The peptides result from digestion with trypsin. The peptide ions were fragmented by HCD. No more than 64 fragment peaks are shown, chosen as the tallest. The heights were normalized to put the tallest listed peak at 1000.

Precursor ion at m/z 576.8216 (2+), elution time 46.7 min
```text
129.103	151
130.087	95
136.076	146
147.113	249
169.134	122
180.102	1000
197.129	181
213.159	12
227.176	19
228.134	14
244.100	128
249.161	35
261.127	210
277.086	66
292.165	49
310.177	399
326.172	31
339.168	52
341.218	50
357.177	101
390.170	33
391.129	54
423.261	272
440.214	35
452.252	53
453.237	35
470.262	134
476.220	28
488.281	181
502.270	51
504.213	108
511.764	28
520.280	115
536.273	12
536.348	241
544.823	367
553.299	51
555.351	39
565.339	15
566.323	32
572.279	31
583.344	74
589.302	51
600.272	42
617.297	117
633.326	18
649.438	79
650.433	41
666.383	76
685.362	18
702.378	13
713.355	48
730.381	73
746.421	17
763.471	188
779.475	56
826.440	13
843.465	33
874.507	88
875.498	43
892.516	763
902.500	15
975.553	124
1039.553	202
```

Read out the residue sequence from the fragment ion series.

Charge 2+ and m/z 576.8216 put the neutral mass of the precursor at 1151.629 Da.

y series, C-terminal residue first, counted from water plus a proton (19.018):
y1 147.113: +128.095 = K
y2 310.177: +163.064 = Y
y3 423.261: +113.084 = L/I
y4 536.348: +113.087 = L/I
y6 763.471: +227.123 = a gap, perhaps A + R, or L/I + N, or Q + V
y7 892.516: +129.045 = E
y8 1039.553: +147.037 = M(+15.99)
Gap from the last y ion to MH+: 113.08 = L/I

Start at 1.007 (a proton) and follow the b series from the N-terminus:
b2 261.127: +260.120 = a gap, perhaps L/I + M(+15.99), or P + Y
b3 390.170: +129.043 = E
b4 504.213: +114.043 = N
b5 617.297: +113.084 = L/I
b6 730.381: +113.084 = L/I
b7 843.465: +113.084 = L/I
From the last b ion up to MH+ less water: 291.16 = a gap, perhaps K + Y

Peptide matched to the spectrum: LM[Oxidation]ENILLYK, computed mass 1151.626 Da. The mass differences alone cannot distinguish L from I.

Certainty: 0.99
Fragment assignments: {"y1-H2O": 129.103, "y1-NH3": 130.087, "immonium Y": 136.076, "y1": 147.113, "b2-CH4SO": 197.129, "int. IL": 227.176, "int. NI": 228.134, "b2": 261.127, "int. M[Oxidation]E": 277.086, "y2-H2O": 292.165, "y2": 310.177, "b3-CH4SO": 326.172, "int. ENI-H2O": 339.168, "int. NIL": 341.218, "int. ENI": 357.177, "b3": 390.170, "int. M[Oxidation]EN": 391.129, "y3": 423.261, "b4-CH4SO": 440.214, "int. ENIL": 470.262, "a4": 476.220, "y8-CH4SO(2+)": 488.281, "b4": 504.213, "y8-NH3(2+)": 511.764, "y8(2+)": 520.280, "y4": 536.348, "p-CH4SO(2+)": 544.823, "b5-CH4SO": 553.299, "a5": 589.302, "b5-NH3": 600.272, "b5": 617.297, "b6-CH4SO": 666.383, "b6-NH3": 713.355, "b6": 730.381, "y6": 763.471, "b7-NH3": 826.440, "b7": 843.465, "y7-H2O": 874.507, "y7": 892.516, "y8-CH4SO": 975.553, "y8": 1039.553}